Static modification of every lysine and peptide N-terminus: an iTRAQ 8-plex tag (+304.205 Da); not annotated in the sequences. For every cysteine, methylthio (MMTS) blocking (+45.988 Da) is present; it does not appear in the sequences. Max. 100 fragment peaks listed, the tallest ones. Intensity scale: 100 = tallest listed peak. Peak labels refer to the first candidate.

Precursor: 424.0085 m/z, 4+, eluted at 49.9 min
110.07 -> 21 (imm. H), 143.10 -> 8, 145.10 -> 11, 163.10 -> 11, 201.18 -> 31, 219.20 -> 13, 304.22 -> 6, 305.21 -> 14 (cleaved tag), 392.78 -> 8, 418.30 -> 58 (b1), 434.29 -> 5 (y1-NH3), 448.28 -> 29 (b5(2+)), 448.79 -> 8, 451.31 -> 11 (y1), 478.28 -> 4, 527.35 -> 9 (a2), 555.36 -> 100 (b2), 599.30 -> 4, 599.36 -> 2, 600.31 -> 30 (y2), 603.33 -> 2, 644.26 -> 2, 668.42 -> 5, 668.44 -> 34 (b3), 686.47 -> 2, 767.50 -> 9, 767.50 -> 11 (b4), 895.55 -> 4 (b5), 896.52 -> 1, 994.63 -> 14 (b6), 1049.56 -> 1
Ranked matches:
* LHIVQVVCK | 0.99
Modifications: only the fixed ones
Chemical formula: C62[13C]14H133N19[15N]2O17S2
Calculated mass: 1692.0040 Da
Source protein: Chloride intracellular channel protein 1 (CLIC1, O00299)
Location: 184-192
Order taken from the database: none

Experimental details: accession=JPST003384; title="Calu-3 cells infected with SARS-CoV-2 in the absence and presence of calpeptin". This one is from Homo sapiens. Recorded for this sample: strain: Calu-3; material: cells. The proteins were cleaved with trypsin. Recorded on TripleTOF 5600.